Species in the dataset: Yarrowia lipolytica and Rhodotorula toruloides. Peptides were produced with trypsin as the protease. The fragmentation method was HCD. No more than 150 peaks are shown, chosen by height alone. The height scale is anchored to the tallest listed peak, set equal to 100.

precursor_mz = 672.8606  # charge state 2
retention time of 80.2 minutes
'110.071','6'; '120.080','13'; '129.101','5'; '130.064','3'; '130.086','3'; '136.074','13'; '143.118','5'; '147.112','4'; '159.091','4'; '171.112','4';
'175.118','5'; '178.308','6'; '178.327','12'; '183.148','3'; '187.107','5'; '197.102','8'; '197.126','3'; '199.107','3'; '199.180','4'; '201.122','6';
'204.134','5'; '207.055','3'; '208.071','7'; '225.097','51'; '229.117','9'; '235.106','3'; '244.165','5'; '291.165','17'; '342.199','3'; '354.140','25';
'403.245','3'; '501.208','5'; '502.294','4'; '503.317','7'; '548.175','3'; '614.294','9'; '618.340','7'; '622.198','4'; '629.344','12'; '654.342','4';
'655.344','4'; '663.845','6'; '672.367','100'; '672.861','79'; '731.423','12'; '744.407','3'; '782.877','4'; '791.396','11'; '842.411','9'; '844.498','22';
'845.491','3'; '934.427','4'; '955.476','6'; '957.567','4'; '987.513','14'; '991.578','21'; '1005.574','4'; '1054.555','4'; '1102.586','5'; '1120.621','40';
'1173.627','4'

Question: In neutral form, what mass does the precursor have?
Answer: Taking the proton mass 1.00728 off the m/z and then multiplying by 2 gives 1343.707 Da.

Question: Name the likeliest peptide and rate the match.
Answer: SHEFLLDIVSGK - 99%

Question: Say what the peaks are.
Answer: 110.071 (imm H); 120.080 (imm F); 129.101 (y1-H2O); 130.086 (y1-NH3); 147.112 (y1); 187.107 (y2-NH3); 197.102 (a2); 201.122 (int(LD-CO)); 204.134 (y2); 225.097 (b2); 229.117 (int(LD)); 291.165 (y3); 342.199 (int(LLD)); 354.140 (b3); 501.208 (b4); 503.317 (y5); 614.294 (b5); 618.340 (y6); 629.344 (y11^2+); 663.845 (parent-H2O^2+); 672.861 (parent^2+); 731.423 (y7); 842.411 (b7); 844.498 (y8); 955.476 (b8); 991.578 (y9); 1054.555 (b9); 1120.621 (y10)

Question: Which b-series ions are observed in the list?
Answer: b2, b3, b4, b5, b7, b8 and b9.